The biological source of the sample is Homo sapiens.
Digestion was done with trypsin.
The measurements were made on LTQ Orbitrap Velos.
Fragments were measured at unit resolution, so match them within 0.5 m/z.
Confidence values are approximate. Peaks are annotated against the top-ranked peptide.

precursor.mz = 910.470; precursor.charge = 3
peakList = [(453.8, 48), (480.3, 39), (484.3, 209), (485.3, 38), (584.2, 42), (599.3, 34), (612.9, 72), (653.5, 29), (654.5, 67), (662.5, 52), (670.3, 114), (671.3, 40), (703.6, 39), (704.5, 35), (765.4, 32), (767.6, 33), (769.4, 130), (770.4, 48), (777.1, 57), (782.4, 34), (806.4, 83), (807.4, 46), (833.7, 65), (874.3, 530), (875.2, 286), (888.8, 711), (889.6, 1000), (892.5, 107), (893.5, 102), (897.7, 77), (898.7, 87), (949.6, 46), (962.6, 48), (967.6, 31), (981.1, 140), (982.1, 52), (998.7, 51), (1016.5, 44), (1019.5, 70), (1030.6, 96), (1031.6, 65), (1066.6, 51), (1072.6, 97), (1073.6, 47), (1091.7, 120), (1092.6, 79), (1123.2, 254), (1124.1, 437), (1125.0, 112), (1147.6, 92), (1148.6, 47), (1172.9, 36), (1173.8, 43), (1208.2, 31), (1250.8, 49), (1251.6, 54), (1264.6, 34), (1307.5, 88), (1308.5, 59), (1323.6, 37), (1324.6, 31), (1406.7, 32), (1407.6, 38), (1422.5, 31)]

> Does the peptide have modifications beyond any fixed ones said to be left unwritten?
Yes. What should be reported: a heavy SILAC label on R5, oxidation on M9, carbamidomethylation on C14 and a heavy SILAC label on R25.

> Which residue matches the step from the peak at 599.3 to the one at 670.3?
gap=71.0; residue=alanine (A); residue mass=71.0

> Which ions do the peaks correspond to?
- y4+, 484.3
- y5+, 599.3
- y6+, 670.3
- y7+, 769.4
- y9+, 1019.5
- y11+, 1147.6
- y12+, 1307.5
- y13+, 1406.7
- y18++, 962.6
- y23++, 1251.6
- b7+, 806.4
- b10++, 584.2
- b11++, 612.9
- b12+, 1323.6
- b18++, 981.1
- b19++, 1030.6
- y10-H2O+, 1072.6
- y4+ isotope, 485.3
- y6+ isotope, 671.3
- y7+ isotope, 770.4
- b7+ isotope, 807.4
- y11+ isotope, 1148.6
- y12+ isotope, 1308.5
- b12+ isotope, 1324.6

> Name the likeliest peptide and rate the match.
VQAER(+10.01)PDTM(+15.99)LGVVC(+57.02)GALHVADVSLR(+10.01), probability 0.99

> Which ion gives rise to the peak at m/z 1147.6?
Assignment for m/z 1147.6: y11+, i.e. the last 11 residues (GALHVADVSLR), charge 1+.

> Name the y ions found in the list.
y4, y5, y6, y7, y9, y11, y12, y13, y18 and y23.

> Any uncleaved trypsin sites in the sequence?
No missed sites.